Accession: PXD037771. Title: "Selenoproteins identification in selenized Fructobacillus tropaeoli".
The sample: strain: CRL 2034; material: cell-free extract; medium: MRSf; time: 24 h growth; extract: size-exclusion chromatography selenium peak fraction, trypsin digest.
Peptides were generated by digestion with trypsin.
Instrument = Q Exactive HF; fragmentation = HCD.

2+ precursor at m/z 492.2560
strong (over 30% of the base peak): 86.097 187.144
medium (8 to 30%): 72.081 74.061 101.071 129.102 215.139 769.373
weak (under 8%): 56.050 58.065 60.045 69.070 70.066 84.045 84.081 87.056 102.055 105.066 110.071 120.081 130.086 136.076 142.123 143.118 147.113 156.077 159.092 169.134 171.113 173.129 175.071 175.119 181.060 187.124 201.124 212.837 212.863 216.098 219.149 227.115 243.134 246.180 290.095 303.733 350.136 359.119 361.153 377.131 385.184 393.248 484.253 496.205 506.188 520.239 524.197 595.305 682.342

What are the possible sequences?
TLSSSDFVK
P(correct): 0.99

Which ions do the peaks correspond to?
{"a2": 187.144, "immonium L/I": 86.097, "b2": 215.139, "y1-H2O": 129.102, "y7": 769.373, "a1": 74.061, "immonium V": 72.081, "y1": 147.113, "immonium F": 120.081, "immonium K-NH3": 84.081, "immonium S": 60.045, "y2": 246.180, "int(SSSD)": 377.131, "y3": 393.248, "y1-NH3": 130.086, "y5": 595.305, "y7++": 385.184, "int(SDF)": 350.136, "y6": 682.342, "int(SS)": 175.071, "int(LS-CO)": 173.129, "int(SSD)": 290.095, "int(LS)": 201.124}

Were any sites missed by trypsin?
No missed cleavages.

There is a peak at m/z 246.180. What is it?
m/z 246.180 is labelled y2, which refers to the last 2 residues (VK), charge 1+.